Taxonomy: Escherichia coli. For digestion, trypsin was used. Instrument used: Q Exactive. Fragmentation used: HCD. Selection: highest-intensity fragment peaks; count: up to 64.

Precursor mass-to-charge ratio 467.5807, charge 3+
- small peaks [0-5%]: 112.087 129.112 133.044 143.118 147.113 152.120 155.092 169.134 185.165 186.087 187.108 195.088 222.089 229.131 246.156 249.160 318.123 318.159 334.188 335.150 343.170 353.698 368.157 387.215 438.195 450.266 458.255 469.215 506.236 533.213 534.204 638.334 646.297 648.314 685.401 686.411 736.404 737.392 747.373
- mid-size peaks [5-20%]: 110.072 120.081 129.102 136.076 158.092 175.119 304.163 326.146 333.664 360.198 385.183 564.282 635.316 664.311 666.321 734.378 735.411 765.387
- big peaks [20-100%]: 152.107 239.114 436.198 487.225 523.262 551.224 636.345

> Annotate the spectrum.
175.119: y1, 246.156: y2, 360.198: y3, 523.262: y4, 636.345: y5, 735.411: y6, 239.114: b2, 326.146: b3, 666.321: b6, 333.664: b6++, 765.387: b7, 158.092: y1-NH3, 229.131: y2-NH3, 343.170: y3-NH3, 506.236: y4-NH3, 648.314: b6-H2O, 747.373: b7-H2O, 737.392: a7, 186.087: int(NA), 110.072: immonium H, 112.087: immonium R-NH3, 136.076: immonium Y

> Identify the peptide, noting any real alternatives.
THSSGK(cr)VLYNAR, confident, 99%

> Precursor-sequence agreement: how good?
With a calculated m/z of 467.5809, the error comes to -0.4 ppm.